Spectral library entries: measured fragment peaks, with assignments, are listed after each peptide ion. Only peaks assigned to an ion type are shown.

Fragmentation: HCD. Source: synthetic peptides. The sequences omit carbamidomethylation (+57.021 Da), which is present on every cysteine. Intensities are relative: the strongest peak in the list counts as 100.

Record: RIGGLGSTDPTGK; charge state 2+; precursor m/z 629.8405
129.102;6 <y1-H2O>
130.086;2 <y1-NH3>
147.113;5 <y1>
171.113;2 <IG internal>
186.124;5 <y2-H2O>
199.108;2 <PT internal>
204.134;21 <y2>
238.119;1 <PTG-H2O internal>
256.129;2 <PTG internal>
287.172;2 <y3-H2O>
305.182;8 <y3>
315.166;3 <GLGS internal>
384.224;10 <y4-H2O>
402.234;73 <y4>
420.220;1 <b9-H2O++>
429.227;1 <b9++>
497.320;2 <b5>
517.260;2 <y5>
554.343;2 <b6>
620.837;8 <precursor-H2O++>
621.332;9 <precursor-NH3++>
641.374;2 <b7>
714.428;2 <a8>
742.420;3 <b8>
762.365;1 <y8>
839.437;2 <b9-H2O>
840.422;7 <b9-NH3>
857.447;100 <b9>
954.498;1 <b10>
1027.553;3 <a11>
1037.544;1 <b11-H2O>
1055.548;7 <b11>
1112.567;4 <b12>
Assignment confidence: almost certain, 99%

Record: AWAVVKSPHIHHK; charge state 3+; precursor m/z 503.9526
110.071;2 <immonium H>
129.102;13 <y1-H2O>
130.086;3 <y1-NH3>
143.118;2 <AV-CO internal>
147.113;6 <y1>
159.092;2 <immonium W>
171.113;3 <AV internal>
228.170;3 <VK internal>
230.129;23 <a2>
251.150;2 <HI internal>
258.124;38 <b2>
266.161;2 <y2-H2O>
284.171;5 <y2>
329.161;11 <b3>
400.232;2 <a4>
418.246;4 <y11+++>
421.233;4 <y3>
428.229;6 <b4>
480.275;11 <y12+++>
492.285;9 <y8++>
498.282;7 <precursor-NH3+++>
532.809;4 <y9-H2O++>
541.815;20 <y9++>
582.347;4 <y10-H2O++>
591.350;23 <y10++>
617.862;14 <y11-H2O++>
626.867;100 <y11++>
719.908;4 <y12++>
720.414;4 <y12++ 13C>
768.428;6 <y6>
855.458;8 <y7>
Assignment confidence: almost certain, 99%

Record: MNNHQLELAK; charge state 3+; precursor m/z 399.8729
110.072;11 <immonium H>
129.102;32 <y1-H2O>
130.086;21 <y1-NH3>
147.113;43 <y1>
200.139;6 <y2-H2O>
218.150;33 <y2>
229.064;5 <b2-NH3>
229.093;6 <NN internal>
243.134;5 <LE internal>
246.091;6 <b2>
252.109;8 <NH internal>
331.234;25 <y3>
342.208;7 <y6-H2O++>
366.152;9 <NNH internal>
394.198;9 <precursor-NH3+++>
419.743;38 <y7++>
442.268;10 <y4-H2O>
468.251;17 <y8-NH3++>
476.764;33 <y8++>
494.209;9 <NNHQ internal>
497.192;5 <b4>
508.250;13 <HQLE internal>
524.781;6 <y9-H2O++>
525.273;70 <y9-NH3++>
533.786;100 <y9++>
573.361;25 <y5>
625.249;5 <b5>
684.395;11 <y6-NH3>
701.421;22 <y6>
838.478;13 <y7>
867.379;6 <b7>
Assignment confidence: almost certain, 99%

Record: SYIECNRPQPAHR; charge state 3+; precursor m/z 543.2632
110.071;14 <immonium H>
112.087;2 <immonium R-NH3>
133.043;2 <immonium C(cam)>
136.076;18 <immonium Y>
158.092;2 <y1-NH3>
175.119;26 <y1>
215.138;5 <IE-CO internal>
223.107;100 <a2>
243.134;3 <IE internal>
251.102;22 <b2>
295.152;3 <y2-NH3>
431.244;2 <y7++>
463.241;3 <y4-NH3>
479.749;4 <y8-NH3++>
480.267;12 <y4>
488.267;4 <y8++>
559.767;4 <y9-NH3++>
568.280;30 <y9++>
623.795;10 <y10-H2O++>
624.291;11 <y10-NH3++>
632.801;69 <y10++>
680.336;3 <y11-H2O++>
680.834;6 <y11-NH3++>
688.348;2 <y6-NH3>
689.343;71 <y11++>
705.378;20 <y6>
Assignment confidence: almost certain, 99%